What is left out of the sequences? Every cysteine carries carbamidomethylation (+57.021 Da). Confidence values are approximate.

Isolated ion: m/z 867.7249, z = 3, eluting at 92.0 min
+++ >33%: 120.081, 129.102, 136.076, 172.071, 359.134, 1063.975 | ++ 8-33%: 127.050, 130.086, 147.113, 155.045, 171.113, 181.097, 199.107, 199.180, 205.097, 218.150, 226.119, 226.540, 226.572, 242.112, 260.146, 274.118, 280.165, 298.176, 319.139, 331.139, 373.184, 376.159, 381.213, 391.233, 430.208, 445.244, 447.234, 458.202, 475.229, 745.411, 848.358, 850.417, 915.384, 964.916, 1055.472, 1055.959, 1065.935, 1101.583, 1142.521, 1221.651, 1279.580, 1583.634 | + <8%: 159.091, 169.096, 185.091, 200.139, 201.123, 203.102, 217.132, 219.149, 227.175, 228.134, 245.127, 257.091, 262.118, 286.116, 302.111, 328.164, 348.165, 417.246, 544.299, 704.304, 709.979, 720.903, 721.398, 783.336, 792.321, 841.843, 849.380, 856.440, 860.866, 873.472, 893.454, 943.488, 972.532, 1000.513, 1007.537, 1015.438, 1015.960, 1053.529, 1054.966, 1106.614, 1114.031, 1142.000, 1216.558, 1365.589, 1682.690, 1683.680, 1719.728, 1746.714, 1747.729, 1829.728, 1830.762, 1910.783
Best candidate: GNFGVPTVFVSMMRDN[+0.9840]GSCYYAK
Probability: 90%
Mods: deamidation on N16 | Chemical formula: C114H169N29O35S3 | Calculated monoisotopic mass: 2600.1498 Da | Precursor error: +1.2 ppm | Explained intensity: 62% | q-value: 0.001 | Measured neutral mass: 2600.153 Da | Order not fixed by the main ion series: G1-N2, S11-N16, G17-S18, C19-Y20
Fragment matches: 120.081 is F immonium, 129.102 is y(1)-H2O, 130.086 is y(1)-NH3, 136.076 is Y immonium, 147.113 is y(1), 155.045 is b(2)-NH3, 171.113 is internal PT-CO, 172.071 is b(2), 181.097 is internal PT-H2O, 199.107 is internal PT, 200.139 is y(2)-H2O, 201.123 is y(2)-NH3, 205.097 is internal FG, 218.150 is y(2), 262.118 is internal NF, 280.165 is internal VPT-H2O, 298.176 is internal VPT, 302.111 is b(3)-NH3, 319.139 is b(3), 348.165 is a(4), 359.134 is b(4)-NH3, 376.159 is b(4), 381.213 is y(3), 445.244 is internal PTVF, 447.234 is a(5), 458.202 is b(5)-NH3, 475.229 is b(5), 704.304 is y(5), 792.321 is y(13)^2, 841.843 is y(14)^2, 848.358 is y(7), 915.384 is y(15)^2, 964.916 is y(16)^2, 1000.513 is b(10)-H2O, 1015.438 is y(17)^2, 1054.966 is y(18)-H2O^2, 1055.472 is y(18)-H2O^2 13C, 1063.975 is y(18)^2, 1142.000 is y(20)^2, 1583.634 is y(13), 1682.690 is y(14), 1683.680 is y(14) 13C

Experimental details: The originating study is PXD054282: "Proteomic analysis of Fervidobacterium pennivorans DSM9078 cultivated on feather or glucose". Sample origin: Fervidobacterium pennivorans DSM 9078. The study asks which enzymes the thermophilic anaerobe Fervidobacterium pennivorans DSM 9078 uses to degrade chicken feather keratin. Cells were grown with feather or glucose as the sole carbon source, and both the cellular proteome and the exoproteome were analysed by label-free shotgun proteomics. Experimental condition: strain: DSM 9078; genome: CP003260. Proteins were digested with trypsin. Data were collected on Orbitrap Exploris 480.